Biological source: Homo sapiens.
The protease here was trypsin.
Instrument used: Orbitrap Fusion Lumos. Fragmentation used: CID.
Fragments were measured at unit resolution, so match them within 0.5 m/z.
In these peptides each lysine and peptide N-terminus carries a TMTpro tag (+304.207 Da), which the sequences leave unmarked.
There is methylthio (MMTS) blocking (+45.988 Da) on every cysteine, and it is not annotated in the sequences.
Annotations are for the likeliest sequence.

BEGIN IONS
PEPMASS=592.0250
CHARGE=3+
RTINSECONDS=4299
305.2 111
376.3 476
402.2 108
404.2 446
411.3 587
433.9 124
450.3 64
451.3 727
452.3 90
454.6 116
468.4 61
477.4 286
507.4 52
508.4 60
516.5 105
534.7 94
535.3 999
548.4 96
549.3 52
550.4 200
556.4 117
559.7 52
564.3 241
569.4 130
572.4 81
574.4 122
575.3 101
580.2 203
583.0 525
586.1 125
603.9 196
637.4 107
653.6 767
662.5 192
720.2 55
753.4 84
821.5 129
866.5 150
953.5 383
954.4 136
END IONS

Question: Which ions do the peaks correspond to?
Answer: 402.2 = y5-H2O(2+); 411.3 = y5(2+); 433.9 = b5(2+); 451.3 = y1; 452.3 = y1 M+1; 468.4 = b6-H2O(2+); 477.4 = b6(2+); 550.4 = y2; 569.4 = b8(2+); 586.1 = parent-H2O(3+); 603.9 = b9-H2O(2+); 637.4 = y3; 653.6 = b10-H2O(2+); 662.5 = b10(2+); 753.4 = b4; 821.5 = y5; 866.5 = b5; 953.5 = b6; 954.4 = b6 M+1

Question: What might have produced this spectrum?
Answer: STIFISPSSVK
Assignment confidence: 0.99

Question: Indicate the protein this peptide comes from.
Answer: Protein ITPRID2 (ITPRID2, P28290), residues 798 to 808.

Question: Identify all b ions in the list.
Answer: b4, b5, b6, b8 and b10.

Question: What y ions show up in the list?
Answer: y1, y2, y3 and y5.

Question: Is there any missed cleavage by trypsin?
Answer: Missed cleavages: none.